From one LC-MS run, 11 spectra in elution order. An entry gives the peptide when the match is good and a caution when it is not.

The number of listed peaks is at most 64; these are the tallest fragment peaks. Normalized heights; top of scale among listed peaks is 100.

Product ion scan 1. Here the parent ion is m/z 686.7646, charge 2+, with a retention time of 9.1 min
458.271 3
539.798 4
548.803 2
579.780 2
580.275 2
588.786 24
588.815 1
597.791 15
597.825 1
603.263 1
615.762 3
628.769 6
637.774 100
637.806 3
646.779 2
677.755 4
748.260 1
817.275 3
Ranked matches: {"S[Phospho]RS[Phospho]RTS[Phospho]PVSR": "25%", "S[Phospho]RSRT[Phospho]S[Phospho]PVSR": "10%"}
Identified fragments for the first candidate:
y4	458.27
y9++	603.26
precursor-H3PO4++	637.77
precursor-H2O++	677.76
b5	748.26
b6-H3PO4	817.28

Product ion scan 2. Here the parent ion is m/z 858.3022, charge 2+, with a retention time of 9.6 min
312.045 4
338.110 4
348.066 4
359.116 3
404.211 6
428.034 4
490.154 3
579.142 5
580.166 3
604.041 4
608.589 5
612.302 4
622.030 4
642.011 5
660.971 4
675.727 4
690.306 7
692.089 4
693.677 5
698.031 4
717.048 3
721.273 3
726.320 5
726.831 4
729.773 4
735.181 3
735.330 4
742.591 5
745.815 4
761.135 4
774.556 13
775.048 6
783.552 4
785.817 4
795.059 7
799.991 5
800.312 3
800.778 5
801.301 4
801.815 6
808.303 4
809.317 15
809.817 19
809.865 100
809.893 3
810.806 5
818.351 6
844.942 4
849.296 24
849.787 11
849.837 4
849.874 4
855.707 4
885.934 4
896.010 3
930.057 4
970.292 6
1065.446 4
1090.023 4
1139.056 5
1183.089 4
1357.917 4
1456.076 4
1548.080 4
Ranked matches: {"EES[Phospho]GDEDEDDPDKR": "60%"}
Identified fragments:
y5-H2O	612.30
precursor-H3PO4++	809.32
precursor-H3PO4++ isotope	809.82
precursor-H2O++	849.30
precursor-NH3++	849.79

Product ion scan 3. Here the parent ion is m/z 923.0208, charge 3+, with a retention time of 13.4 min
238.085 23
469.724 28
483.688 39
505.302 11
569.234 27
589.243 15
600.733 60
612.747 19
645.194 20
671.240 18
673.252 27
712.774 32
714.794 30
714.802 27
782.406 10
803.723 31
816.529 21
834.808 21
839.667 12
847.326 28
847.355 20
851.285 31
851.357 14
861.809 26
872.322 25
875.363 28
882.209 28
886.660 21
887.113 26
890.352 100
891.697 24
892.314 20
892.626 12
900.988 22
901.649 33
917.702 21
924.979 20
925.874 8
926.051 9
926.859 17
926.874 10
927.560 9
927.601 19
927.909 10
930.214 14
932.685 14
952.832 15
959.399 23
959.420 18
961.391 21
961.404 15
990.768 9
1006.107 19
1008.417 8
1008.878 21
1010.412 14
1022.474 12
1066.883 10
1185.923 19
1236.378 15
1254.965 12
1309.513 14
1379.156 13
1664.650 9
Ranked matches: {"DSGSDEDFLMEDDDDSDY[Phospho]GSSKKK selected as M+2": "40%", "DSGSDEDFLMEDDDDSDYGSS[Phospho]KKK selected as M+2": "10%", "DSGSDEDFLMEDDDDS[Phospho]DYGSSKKK selected as M+2": "5%", "DSGSDEDFLMEDDDDSDYGS[Phospho]SKKK selected as M+2": "5%"}
Identified fragments for the first candidate:
y10-NH3++	589.24
y12++	712.77
y14++	834.81
y11	1309.51

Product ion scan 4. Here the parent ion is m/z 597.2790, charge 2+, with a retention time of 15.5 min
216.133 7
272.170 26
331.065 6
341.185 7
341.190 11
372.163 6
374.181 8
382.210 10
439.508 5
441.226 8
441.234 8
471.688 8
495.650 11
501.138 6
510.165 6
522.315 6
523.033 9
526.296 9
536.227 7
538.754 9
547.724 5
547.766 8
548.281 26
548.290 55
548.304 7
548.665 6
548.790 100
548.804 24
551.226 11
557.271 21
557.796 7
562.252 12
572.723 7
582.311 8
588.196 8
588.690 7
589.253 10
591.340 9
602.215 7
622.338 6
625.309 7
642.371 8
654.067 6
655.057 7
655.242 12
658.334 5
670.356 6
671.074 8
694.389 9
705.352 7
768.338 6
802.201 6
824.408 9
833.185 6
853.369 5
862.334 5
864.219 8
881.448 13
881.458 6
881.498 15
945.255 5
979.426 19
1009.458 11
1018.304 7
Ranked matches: {"PSRPGYPS[Phospho]PR": "40%"}
Identified fragments:
y2	272.17
b3	341.19
y4	536.23
precursor-H3PO4++	548.29
b6	658.33
b8-H3PO4	824.41
y7	853.37
y8	1009.46

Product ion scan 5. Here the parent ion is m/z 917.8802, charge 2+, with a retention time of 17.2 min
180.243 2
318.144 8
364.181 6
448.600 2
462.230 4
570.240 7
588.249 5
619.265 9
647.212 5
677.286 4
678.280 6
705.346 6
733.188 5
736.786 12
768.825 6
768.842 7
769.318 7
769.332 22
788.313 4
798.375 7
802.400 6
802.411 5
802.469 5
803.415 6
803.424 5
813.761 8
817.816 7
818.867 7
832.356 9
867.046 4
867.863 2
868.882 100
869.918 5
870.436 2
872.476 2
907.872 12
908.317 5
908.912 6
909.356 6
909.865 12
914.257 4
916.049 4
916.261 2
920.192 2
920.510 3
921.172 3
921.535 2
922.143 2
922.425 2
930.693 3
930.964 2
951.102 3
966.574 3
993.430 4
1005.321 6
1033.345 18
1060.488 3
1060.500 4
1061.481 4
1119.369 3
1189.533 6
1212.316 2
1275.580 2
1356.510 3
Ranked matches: {"TVYS[Phospho]DEEEPKDESAR": "95%", "TVY[Phospho]SDEEEPKDESAR": "5%"}
Error: +8.3 ppm
Protein: Membrane-associated progesterone receptor component 1 (PGRMC1, O00264)
Identified fragments for the first candidate:
b3	364.18
y4	462.23
b6-H3PO4	677.29
y6	705.35
y13-H3PO4++	768.83
y7	802.41
y13++	817.82
precursor-H3PO4++	868.88
precursor-NH3++	909.36
precursor-NH3++ isotope	909.87
b8	1033.35
y9	1060.49
y10	1189.53
b11-NH3	1356.51

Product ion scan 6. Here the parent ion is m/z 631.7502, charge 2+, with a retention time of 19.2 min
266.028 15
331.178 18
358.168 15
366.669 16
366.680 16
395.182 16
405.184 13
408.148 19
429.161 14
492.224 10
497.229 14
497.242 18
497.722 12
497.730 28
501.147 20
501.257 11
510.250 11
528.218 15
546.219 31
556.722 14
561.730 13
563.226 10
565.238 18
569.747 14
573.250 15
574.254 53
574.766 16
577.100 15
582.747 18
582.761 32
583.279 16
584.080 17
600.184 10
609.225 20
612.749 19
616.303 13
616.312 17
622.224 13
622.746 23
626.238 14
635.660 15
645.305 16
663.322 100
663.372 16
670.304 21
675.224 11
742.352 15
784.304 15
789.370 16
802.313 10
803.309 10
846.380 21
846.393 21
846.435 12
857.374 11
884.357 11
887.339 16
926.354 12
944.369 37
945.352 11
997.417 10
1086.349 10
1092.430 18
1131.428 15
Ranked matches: {"GNFGGS[Phospho]PGYGGGR": "90%"}
Error: -1.5 ppm
Protein: Heterogeneous nuclear ribonucleoproteins A2/B1 (HNRNPA2B1, P22626)
Identified fragments:
y8-H3PO4++	366.68
y9-H3PO4++	395.18
y5-NH3	492.22
y11-H3PO4++	497.23
y11++	546.22
precursor-H3PO4++	582.76
b6	600.18
precursor-H2O++	622.75
y7	663.32
y9-H3PO4	789.37
y10-H3PO4	846.38
y9	887.34
y10-H2O	926.35
y10	944.37

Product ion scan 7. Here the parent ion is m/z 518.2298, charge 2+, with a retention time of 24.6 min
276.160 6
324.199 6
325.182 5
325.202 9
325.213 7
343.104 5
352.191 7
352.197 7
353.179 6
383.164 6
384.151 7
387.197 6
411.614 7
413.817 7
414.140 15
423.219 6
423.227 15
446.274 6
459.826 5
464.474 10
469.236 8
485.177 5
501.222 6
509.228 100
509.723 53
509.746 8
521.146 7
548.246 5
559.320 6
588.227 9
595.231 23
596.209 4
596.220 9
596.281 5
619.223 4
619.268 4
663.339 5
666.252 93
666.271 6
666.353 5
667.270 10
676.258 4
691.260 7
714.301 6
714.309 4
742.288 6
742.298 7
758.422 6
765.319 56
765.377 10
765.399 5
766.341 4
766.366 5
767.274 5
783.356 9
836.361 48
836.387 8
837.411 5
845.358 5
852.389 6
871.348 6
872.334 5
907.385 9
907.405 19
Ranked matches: {"QAAVY[Phospho]FEK": "99%"}
Error: -2.3 ppm
Protein: Stress-induced-phosphoprotein 1 (STIP1, P31948)
Identified fragments:
y2	276.16
int. VY[Phospho]	343.10
b4-H2O	352.20
b4-NH3	353.18
y5++	383.16
y3	423.23
precursor-H3PO4++	469.24
precursor-H2O++	509.23
precursor-NH3++	509.72
b5-H2O	595.23
b5-NH3	596.21
y4	666.25
b6-H2O	742.30
y5	765.32
y6	836.36
b7-H2O	871.35
b7-NH3	872.33
y7	907.41

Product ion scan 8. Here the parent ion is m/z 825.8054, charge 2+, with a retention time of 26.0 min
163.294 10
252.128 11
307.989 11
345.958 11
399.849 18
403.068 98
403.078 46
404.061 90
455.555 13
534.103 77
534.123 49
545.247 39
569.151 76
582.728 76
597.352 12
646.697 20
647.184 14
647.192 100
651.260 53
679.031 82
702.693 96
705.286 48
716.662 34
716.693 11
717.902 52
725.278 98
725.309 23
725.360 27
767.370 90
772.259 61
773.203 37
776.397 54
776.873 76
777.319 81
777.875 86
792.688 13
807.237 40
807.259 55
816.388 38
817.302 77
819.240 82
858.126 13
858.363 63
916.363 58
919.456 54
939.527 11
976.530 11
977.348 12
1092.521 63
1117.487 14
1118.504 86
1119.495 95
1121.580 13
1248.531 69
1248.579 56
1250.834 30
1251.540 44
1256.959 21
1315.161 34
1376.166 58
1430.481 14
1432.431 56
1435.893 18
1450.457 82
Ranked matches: unassigned

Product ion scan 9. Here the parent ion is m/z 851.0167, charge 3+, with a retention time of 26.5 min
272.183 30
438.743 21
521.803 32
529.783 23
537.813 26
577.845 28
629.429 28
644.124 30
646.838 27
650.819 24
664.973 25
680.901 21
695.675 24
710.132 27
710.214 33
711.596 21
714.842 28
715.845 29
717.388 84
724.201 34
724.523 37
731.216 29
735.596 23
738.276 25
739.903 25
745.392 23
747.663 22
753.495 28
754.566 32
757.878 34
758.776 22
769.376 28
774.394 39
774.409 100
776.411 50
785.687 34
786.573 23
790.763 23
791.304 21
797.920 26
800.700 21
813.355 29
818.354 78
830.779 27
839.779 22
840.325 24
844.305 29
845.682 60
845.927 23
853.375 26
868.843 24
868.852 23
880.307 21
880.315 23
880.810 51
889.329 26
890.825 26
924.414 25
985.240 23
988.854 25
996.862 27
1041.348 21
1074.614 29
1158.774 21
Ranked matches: no confident match

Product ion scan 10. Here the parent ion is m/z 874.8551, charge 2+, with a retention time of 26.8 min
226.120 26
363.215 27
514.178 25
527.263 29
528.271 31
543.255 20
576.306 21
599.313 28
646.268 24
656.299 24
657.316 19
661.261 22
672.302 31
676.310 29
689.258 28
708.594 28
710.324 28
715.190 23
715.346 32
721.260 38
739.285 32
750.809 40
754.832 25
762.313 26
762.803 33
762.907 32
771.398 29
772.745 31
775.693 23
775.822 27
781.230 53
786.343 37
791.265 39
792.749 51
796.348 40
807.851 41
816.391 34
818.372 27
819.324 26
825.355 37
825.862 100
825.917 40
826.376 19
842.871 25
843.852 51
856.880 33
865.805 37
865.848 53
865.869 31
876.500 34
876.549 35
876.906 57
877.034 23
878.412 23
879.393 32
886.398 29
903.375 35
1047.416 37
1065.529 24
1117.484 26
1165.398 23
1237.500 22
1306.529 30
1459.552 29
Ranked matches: no peptide assigned

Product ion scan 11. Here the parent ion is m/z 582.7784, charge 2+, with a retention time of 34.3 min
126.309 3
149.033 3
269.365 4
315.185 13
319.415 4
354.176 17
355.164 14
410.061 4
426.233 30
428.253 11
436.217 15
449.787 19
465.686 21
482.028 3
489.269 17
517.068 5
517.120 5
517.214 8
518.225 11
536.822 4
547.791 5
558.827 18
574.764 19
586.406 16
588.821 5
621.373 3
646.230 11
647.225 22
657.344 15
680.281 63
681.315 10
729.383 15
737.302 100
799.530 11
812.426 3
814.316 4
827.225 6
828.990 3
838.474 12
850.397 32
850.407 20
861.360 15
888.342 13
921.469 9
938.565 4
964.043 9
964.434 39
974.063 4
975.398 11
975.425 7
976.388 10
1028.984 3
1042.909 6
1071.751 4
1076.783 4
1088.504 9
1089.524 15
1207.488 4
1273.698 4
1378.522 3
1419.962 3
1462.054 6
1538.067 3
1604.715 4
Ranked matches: {"SLNLGYVY[Phospho]R": "95%"}
Error: +4.0 ppm
Protein: Protein Mis18-alpha (MIS18A, Q9NYP9)
Identified fragments:
b4	428.25
y3	517.21
y4	680.28
b7-H2O	729.38
y5	737.30
y6	850.40
y7	964.43

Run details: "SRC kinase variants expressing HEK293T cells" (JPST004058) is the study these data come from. The biological material was derived from Homo sapiens. Recorded for this sample: strain: HEK293T; material: cell lysate; extract: TiO2 phosphopeptide enrichment. Proteolytic enzyme: trypsin.